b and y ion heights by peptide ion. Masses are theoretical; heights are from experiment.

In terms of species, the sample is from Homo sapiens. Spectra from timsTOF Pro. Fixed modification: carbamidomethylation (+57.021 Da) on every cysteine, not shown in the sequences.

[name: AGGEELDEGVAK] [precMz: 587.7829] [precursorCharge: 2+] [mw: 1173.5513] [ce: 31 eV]
#Product m/z	Relative (%)	ion
218.150	47	y2
374.240	45	y4
444.173	50	b5
618.309	100	y6
672.284	43	b7
731.393	61	y7
860.436	34	y8
1046.500	22	y10
//

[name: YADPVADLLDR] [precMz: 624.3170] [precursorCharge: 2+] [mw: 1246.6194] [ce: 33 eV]
#Product m/z	Relative (%)	ion
350.135	54	b3
516.314	50	y4
617.293	48	b6
631.341	68	y5
702.378	53	y6
801.446	45	y7
898.499	100	y8
1013.526	46	y9
//

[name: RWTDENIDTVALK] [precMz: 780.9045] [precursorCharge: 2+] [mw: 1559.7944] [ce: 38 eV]
#Product m/z	Relative (%)	ion
430.302	70	y4
444.235	44	b3
531.350	36	y5
559.262	96	b4
646.377	100	y6
688.305	36	b5
802.348	18	b6
873.504	43	y8
915.432	41	b7
1002.547	30	y9
1030.459	92	b8
1131.506	54	b9
1230.575	23	b10
//

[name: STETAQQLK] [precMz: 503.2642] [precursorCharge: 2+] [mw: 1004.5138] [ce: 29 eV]
#Product m/z	Relative (%)	ion
388.255	8	y3
516.314	39	y4
587.351	69	y5
688.399	100	y6
817.441	77	y7
//

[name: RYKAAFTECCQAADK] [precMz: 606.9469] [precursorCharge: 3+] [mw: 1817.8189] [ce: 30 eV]
#Product m/z	Relative (%)	ion
333.177	55	y3
404.214	75	y4
448.267	8	b3
519.304	75	b4
532.273	100	y5
590.341	59	b5
644.284	93	b10++
836.864	50	b14++
852.334	21	y7
981.376	44	y8
//

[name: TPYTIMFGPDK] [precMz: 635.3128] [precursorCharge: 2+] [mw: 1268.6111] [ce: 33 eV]
#Product m/z	Relative (%)	ion
262.140	2	y2
359.193	26	y3
362.171	36	b3
416.214	100	y4
463.219	35	b4
563.282	93	y5
576.303	5	b5
694.323	54	y6
707.343	10	b6
807.407	50	y7
908.455	74	y8
911.433	17	b8
1071.518	23	y9
1168.571	12	y10
//

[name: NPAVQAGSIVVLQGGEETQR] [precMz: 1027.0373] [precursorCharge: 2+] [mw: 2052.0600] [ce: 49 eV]
#Product m/z	Relative (%)	ion
212.103	72	b2
283.140	100	b3
382.208	17	b4
510.267	58	b5
533.268	89	y4
581.304	46	b6
638.326	39	b7
719.332	47	y6
725.358	58	b8
776.353	37	y7
838.442	30	b9
904.412	20	y8
937.510	32	b10
1017.496	46	y9
1116.564	60	y10
1215.633	44	y11
1328.717	26	y12
1415.749	43	y13
1472.770	24	y14
1543.807	59	y15
1671.866	42	y16
//

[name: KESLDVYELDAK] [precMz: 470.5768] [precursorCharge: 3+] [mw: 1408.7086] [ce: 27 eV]
#Product m/z	Relative (%)	ion
218.150	31	y2
333.177	62	y3
345.177	71	b3
446.261	25	y4
458.261	56	b4
573.288	54	b5
575.304	94	y5
672.356	75	b6
738.367	51	y6
835.420	75	b7
837.435	100	y7
964.462	29	b8
//

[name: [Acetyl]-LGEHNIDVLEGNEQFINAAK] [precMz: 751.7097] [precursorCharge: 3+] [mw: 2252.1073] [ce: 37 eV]
#Product m/z	Relative (%)	ion
403.230	100	y4
460.727	76	b8++
479.225	59	b4
516.314	95	y5
581.791	60	b10++
593.268	38	b5
663.382	80	y6
706.352	69	b6
731.844	54	b13++
791.441	32	y7
821.379	22	b7
920.447	51	b8
920.484	53	y8
1033.531	61	b9
1034.526	26	y9
1091.548	39	y10
1162.574	46	b10
1219.595	52	b11
1333.638	84	b12
1333.675	17	y12
//